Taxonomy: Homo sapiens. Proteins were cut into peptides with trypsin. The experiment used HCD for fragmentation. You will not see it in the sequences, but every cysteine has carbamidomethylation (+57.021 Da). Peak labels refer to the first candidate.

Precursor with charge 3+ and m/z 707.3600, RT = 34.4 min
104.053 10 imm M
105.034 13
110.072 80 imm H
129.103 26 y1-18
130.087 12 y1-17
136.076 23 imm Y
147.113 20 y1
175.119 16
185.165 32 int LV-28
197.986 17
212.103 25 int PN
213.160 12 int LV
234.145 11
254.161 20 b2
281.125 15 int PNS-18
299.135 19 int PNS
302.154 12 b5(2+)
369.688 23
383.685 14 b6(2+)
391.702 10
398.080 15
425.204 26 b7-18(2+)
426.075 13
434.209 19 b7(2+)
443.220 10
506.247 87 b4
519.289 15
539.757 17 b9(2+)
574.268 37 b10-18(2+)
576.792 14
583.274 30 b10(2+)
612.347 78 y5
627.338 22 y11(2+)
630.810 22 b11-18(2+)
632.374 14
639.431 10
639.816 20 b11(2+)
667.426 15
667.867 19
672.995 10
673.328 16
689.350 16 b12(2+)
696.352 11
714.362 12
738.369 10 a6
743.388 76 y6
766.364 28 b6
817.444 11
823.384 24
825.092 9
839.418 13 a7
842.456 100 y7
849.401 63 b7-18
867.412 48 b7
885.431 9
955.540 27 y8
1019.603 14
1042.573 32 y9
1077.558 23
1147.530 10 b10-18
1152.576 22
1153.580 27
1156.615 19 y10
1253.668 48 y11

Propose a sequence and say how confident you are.
  PRHDPYTPNSLVMPRPDK, 0.99

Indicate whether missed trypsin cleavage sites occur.
1 left uncut: after R2.

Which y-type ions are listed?
y1, y5, y6, y7, y8, y9, y10 and y11.